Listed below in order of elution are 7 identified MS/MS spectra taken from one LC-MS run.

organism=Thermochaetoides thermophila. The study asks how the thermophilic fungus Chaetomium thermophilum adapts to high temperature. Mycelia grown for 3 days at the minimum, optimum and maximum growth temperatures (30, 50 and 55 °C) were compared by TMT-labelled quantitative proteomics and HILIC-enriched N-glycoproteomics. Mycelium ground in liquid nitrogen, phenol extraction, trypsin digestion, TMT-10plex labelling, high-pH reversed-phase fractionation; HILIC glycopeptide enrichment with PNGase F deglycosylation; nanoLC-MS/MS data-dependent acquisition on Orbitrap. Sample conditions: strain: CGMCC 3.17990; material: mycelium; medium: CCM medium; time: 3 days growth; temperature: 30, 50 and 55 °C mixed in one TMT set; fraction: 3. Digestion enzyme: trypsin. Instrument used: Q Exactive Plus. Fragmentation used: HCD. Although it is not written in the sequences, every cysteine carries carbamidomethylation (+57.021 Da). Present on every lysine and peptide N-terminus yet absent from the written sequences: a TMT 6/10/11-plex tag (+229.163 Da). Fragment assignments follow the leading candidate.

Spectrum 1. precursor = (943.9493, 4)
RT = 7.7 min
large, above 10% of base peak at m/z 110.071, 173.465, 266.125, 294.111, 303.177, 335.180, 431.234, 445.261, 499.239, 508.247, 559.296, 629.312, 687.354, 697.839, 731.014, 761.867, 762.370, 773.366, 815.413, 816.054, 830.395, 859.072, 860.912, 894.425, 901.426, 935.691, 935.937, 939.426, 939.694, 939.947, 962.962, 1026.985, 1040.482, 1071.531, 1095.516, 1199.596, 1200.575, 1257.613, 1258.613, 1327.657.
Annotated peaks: y2 = 303.177 | y3 = 431.234 | y4 = 559.296 | y5 = 687.354 | y6 = 815.413 | y8 = 1071.531 | y9 = 1199.596 | y10 = 1327.657 | y13^2 = 860.912 | b2 = 445.261 | b4^2 = 335.180 | b7^2 = 508.247 | b9 = 1257.613 | b9^2 = 629.312 | b10^2 = 697.839 | b11^2 = 761.867 | b12^2 = 830.395 | b13^2 = 894.425 | b14^2 = 962.962 | b15^2 = 1026.985 | b16^2 = 1095.516 | b17^3 = 773.366 | b18^3 = 816.054 | b20^3 = 901.426 | b7-H2O^2 = 499.239 | prec-NH3^4 = 939.694 | int. QH = 266.125 | imm(H) = 110.071 | b11^2 M+1 = 762.370 | prec-NH3^4 M+1 = 939.947 | b9 M+1 = 1258.613
Proposed peptide: SQHSMSQLEHQHQHQHQQQQQQQQQQQR [high]
Theoretical neutral mass: 3771.7696 Da

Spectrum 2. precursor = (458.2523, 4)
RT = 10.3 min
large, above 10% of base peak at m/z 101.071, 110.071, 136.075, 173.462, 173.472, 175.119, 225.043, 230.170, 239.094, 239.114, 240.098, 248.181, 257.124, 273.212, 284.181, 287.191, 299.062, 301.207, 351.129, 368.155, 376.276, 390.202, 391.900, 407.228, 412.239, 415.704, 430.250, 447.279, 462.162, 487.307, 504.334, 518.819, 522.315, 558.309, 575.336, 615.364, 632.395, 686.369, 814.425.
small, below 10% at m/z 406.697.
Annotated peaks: y1 = 376.276 | y2 = 504.334 | y3 = 632.395 | b1 = 301.207 | b2 = 430.250 | b3 = 558.309 | b4 = 686.369 | b5 = 814.425 | y2-NH3 = 487.307 | y3-NH3 = 615.364 | b2-H2O = 412.239 | a1 = 273.212 | imm(Q) = 101.071 | cleaved tag = 230.170
Proposed peptide: AEQQQQQQQQK [high]
Theoretical neutral mass: 1828.9797 Da

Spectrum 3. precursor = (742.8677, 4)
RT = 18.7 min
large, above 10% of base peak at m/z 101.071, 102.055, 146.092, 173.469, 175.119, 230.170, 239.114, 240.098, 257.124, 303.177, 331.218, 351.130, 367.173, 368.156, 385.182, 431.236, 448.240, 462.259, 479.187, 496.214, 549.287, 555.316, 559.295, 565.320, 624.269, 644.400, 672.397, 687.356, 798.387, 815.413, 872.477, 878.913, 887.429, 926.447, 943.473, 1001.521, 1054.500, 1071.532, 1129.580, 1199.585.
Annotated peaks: y1 = 175.119 | y2 = 303.177 | y3 = 431.236 | y4 = 559.295 | y5 = 687.356 | y6 = 815.413 | y7 = 943.473 | y8 = 1071.532 | y9 = 1199.585 | b1 = 331.218 | b2 = 462.259 | b4 = 672.397 | b6 = 872.477 | b7 = 1001.521 | b8 = 1129.580 | y6-NH3 = 798.387 | y7-NH3 = 926.447 | y8-NH3 = 1054.500 | a4 = 644.400 | int. QQ = 257.124 | int. QQQ = 385.182 | imm(Q) = 101.071 | imm(E) = 102.055 | cleaved tag = 230.170
Proposed peptide: TMPLAEEQQQQQQQQQQQQQQR [high]
Theoretical neutral mass: 2967.4420 Da

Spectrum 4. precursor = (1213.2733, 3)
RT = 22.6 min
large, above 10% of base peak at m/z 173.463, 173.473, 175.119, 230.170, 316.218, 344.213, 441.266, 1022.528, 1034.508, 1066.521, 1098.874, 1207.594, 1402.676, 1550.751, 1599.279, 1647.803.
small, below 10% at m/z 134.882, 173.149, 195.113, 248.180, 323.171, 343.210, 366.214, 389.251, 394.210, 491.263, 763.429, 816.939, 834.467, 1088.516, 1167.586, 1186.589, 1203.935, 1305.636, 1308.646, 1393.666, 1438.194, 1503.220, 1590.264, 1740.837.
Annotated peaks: y1 = 175.119 | y3 = 389.251 | y9 = 1022.528 | y12 = 1305.636 | y29^2 = 1402.676 | y30^2 = 1438.194 | y33^2 = 1550.751 | y34^2 = 1599.279 | y34^3 = 1066.521 | y35^2 = 1647.803 | y35^3 = 1098.874 | b1 = 344.213 | b2 = 441.266 | b6 = 763.429 | b7 = 834.467 | b16^2 = 816.939 | b27^2 = 1308.646 | y29-H2O^2 = 1393.666 | y34-H2O^2 = 1590.264 | a1 = 316.218 | prec-NH3^3 = 1207.594 | int. PP = 195.113 | int. PPGA = 323.171 | int. PPGAA = 394.210 | int. PPPGAA = 491.263 | cleaved tag = 230.170
Proposed peptide: NPPPGAAPVAGSSGSRPSTSSGPSPADAASFQETIR [fairly high]
Theoretical neutral mass: 3636.7971 Da

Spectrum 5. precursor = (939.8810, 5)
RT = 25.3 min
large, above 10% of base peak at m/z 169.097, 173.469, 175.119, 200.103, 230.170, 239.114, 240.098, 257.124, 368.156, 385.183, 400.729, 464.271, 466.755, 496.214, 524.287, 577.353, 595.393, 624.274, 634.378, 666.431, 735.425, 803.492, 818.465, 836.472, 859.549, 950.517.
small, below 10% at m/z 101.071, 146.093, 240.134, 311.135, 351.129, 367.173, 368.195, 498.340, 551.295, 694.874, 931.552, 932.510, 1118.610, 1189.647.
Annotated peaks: y1 = 175.119 | y4 = 498.340 | y5 = 595.393 | y6 = 666.431 | y7 = 803.492 | y8 = 931.552 | b2 = 464.271 | b3 = 577.353 | b4 = 634.378 | b5 = 735.425 | b6 = 836.472 | b7 = 950.517 | b9 = 1118.610 | b10 = 1189.647 | b6-H2O = 818.465 | b7-H2O = 932.510 | int. PA = 169.097 | int. AQ = 200.103 | int. PAA = 240.134 | int. QQ = 257.124 | int. PAAQ = 368.195 | int. QQQ = 385.183 | imm(Q) = 101.071 | cleaved tag = 230.170
Proposed peptide: SFLGTTNPAAQAQAQQQQQQQQQQQQQQQQQQHAPPILR [fairly high]
Theoretical neutral mass: 4694.3613 Da

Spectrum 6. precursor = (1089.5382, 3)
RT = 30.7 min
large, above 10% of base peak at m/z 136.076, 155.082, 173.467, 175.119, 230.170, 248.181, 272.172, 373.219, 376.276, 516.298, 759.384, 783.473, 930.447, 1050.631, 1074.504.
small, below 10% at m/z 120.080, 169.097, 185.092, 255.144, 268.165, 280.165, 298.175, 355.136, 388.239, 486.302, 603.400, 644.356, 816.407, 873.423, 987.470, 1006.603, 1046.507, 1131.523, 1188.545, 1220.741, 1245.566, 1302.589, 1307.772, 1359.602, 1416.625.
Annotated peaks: y1 = 175.119 | y2 = 272.172 | y3 = 373.219 | y4 = 486.302 | y7 = 783.473 | y10 = 1050.631 | y12 = 1220.741 | y13 = 1307.772 | b2 = 388.239 | b3 = 516.298 | b4 = 644.356 | b5 = 759.384 | b6 = 816.407 | b7 = 873.423 | b8 = 930.447 | b9 = 987.470 | b10 = 1074.504 | b11 = 1131.523 | b12 = 1188.545 | b13 = 1245.566 | b14 = 1302.589 | b15 = 1359.602 | b16 = 1416.625 | y2-NH3 = 255.144 | a10 = 1046.507 | int. PG = 155.082 | int. PS = 185.092 | int. GLP = 268.165 | int. LPS-H2O = 280.165 | int. LPS = 298.175 | cleaved tag = 230.170
Proposed peptide: SAQQDGGGGSGGGGGGGGGGSGGGGSGLPGLPSIITPR [high]
Theoretical neutral mass: 3265.5875 Da

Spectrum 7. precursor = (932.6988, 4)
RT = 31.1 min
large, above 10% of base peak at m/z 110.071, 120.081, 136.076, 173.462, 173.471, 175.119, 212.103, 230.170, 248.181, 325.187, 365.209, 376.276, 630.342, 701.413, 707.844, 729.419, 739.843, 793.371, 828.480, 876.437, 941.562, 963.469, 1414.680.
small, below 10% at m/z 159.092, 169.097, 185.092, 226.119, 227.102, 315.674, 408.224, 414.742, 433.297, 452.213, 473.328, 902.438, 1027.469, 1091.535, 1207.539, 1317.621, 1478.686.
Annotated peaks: y1 = 175.119 | y6 = 793.371 | y8 = 1027.469 | y12 = 1478.686 | y12^2 = 739.843 | b4 = 630.342 | b6 = 828.480 | b7 = 941.562 | y7-CH4SO = 876.437 | y8-CH4SO = 963.469 | y9-CH4SO = 1091.535 | y11-CH4SO = 1317.621 | y12-CH4SO = 1414.680 | y12-CH4SO^2 = 707.844 | int. PN = 212.103 | int. PE = 227.102 | int. LPN = 325.187 | int. PPEQ = 452.213 | imm(F) = 120.081 | imm(Y) = 136.076 | cleaved tag = 230.170
Proposed peptide: GNTQVVLPNLTESYSSSQDPPEQSFPM[+15.9949]CTIR [fairly high]
Theoretical neutral mass: 3726.7708 Da